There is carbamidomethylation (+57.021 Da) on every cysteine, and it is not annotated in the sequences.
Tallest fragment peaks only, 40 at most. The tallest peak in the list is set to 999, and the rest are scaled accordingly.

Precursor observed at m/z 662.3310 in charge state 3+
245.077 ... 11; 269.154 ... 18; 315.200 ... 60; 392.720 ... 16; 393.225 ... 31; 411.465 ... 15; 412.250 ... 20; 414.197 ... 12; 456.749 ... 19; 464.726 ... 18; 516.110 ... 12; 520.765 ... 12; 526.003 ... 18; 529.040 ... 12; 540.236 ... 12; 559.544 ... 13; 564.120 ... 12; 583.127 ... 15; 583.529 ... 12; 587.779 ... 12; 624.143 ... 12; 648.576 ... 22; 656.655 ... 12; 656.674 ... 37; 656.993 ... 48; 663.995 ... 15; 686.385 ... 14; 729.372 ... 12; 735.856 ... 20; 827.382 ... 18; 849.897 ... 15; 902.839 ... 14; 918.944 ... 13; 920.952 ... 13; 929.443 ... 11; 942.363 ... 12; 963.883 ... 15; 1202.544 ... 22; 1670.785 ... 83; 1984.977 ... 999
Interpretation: KGTEVVDTDEQPGKADPAK (prob. 90%)
Formula: C83H137N23O33 | Calculated monoisotopic mass: 1983.9749 Da | Error: -1.9 ppm | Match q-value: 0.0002 | Protein match: Acetyl-CoA acetyltransferase (CCNA_00938, A0A0H3C4Z7) | Protein's organism: Caulobacter vibrioides | Precursor neutral mass: 1983.971 Da
Peak assignments: 315.200: y3 | 686.385: y7 | 520.765: y10 2+ | 735.856: y14 2+ | 849.897: y16 2+ | 729.372: b7 | 1202.544: b11 | 1670.785: b16 | 269.154: b3-H2O | 827.382: b16-NH3 2+ | 656.655: parent-NH3 3+ | 1984.977: parent

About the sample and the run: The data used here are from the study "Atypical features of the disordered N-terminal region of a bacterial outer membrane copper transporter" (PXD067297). The analysed material came from Caulobacter vibrioides NA1000. Experimental condition: strain: NA1000; medium: PYE. The peptides result from digestion with trypsin. Instrument | timsTOF Pro.